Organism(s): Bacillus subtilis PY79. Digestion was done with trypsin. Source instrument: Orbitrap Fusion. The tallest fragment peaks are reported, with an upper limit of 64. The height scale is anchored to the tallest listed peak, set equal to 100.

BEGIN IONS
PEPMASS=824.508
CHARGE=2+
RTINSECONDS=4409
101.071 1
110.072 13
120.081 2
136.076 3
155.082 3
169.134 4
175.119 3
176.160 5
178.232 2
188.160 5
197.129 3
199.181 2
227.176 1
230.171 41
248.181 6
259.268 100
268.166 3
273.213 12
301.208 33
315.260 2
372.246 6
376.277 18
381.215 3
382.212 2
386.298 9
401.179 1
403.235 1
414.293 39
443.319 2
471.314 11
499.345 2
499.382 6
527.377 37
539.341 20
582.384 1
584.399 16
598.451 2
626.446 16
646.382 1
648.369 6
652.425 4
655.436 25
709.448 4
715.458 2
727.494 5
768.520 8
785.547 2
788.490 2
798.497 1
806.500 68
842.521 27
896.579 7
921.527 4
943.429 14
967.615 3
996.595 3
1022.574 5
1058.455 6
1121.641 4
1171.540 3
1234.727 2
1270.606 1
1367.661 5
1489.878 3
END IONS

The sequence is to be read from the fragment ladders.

Converting the precursor at m/z 824.508 (2+) to neutral mass gives 1647.001 Da.

Reading the y ions from the C-terminus, with water plus a proton (19.018) as the start:
y1 376.277: +357.259 = K(+229.16)
y2 539.341: +163.064 = Y
y3 652.425: +113.084 = L/I
y4 709.448: +57.023 = G
y5 806.500: +97.052 = P
y6 921.527: +115.027 = D
y7 1022.574: +101.047 = T
y8 1121.641: +99.067 = V
y9 1234.727: +113.086 = L/I
Delta (MH+ - last y): 413.28 = perhaps A + L/I, after taking off the terminal +229.16 (order unknown)

b ladder (N-terminus first), start = proton (1.007):
b1 301.208: +300.201 = A with the terminal +229.16
b2 414.293: +113.085 = L/I
b3 527.377: +113.084 = L/I
b4 626.446: +99.069 = V
b5 727.494: +101.048 = T
b6 842.521: +115.027 = D
b8 996.595: +154.074 = perhaps G + P (order unknown)
Last b ion to whole peptide (MH+, less water): 633.40 = a gap (residues unknown)

matched_peptide = [+229.1629]-ALLVTDPGIYK[+229.1629]; calculated_mass = 1647.001 Da. The masses do not tell L from I, so that choice is not read from the ladders.

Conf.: 99%
Peak annotations:
136.08,imm Y
155.08,int(PG)
199.18,int(LL-CO)
227.18,int(LL)
230.17,intact tag
268.17,int(PGI)
273.21,a1
301.21,b1
376.28,y1
386.30,a2
414.29,b2
499.38,a3
527.38,b3
539.34,y2
598.45,a4
626.45,b4
652.43,y3
709.45,y4
727.49,b5
806.50,y5
842.52,b6
921.53,y6
996.60,b8
1022.57,y7
1121.64,y8
1234.73,y9